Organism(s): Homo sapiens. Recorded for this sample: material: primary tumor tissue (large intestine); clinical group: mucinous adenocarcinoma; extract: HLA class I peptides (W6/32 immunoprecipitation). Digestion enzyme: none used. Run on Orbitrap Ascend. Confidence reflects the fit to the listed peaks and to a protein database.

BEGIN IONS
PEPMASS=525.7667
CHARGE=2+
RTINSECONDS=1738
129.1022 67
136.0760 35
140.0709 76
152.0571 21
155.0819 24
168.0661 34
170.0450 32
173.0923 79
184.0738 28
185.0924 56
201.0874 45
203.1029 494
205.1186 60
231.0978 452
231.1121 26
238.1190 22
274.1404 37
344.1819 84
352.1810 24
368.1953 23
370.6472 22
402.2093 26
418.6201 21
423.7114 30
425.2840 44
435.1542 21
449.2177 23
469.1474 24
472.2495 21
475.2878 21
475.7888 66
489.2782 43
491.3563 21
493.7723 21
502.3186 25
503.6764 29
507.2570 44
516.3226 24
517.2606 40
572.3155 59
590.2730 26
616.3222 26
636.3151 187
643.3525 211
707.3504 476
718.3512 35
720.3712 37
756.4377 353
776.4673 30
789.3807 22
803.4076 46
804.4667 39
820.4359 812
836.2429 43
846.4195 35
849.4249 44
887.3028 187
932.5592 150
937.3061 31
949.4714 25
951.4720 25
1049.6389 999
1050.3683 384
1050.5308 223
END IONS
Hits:
1) TELAM(ox)RQSV, 99%
PTMs: oxidation on M5
Formula: C42H75N13O16S
Calculated monoisotopic mass: 1049.5175 Da
Mass error: +1.2 ppm
Backbone bonds with an ion: 7 of 8
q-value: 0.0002
From protein: Keratin, type I cytoskeletal 18 (KRT18, P05783)
Precursor neutral mass: 1049.519 Da
Fragment matches: [(203.10, "a2"), (205.12, "y2"), (231.10, "b2"), (344.18, "b3"), (402.21, "y7-NH3++"), (423.71, "b7++"), (472.25, "y4-NH3"), (489.28, "y4"), (572.32, "y5-CH4SO"), (636.32, "y5"), (643.35, "y6-CH4SO"), (707.35, "y6"), (718.35, "b6"), (756.44, "y7-CH4SO"), (803.41, "y7-NH3"), (820.44, "y7"), (846.42, "b7"), (949.47, "y8"), (1050.53, "precursor")]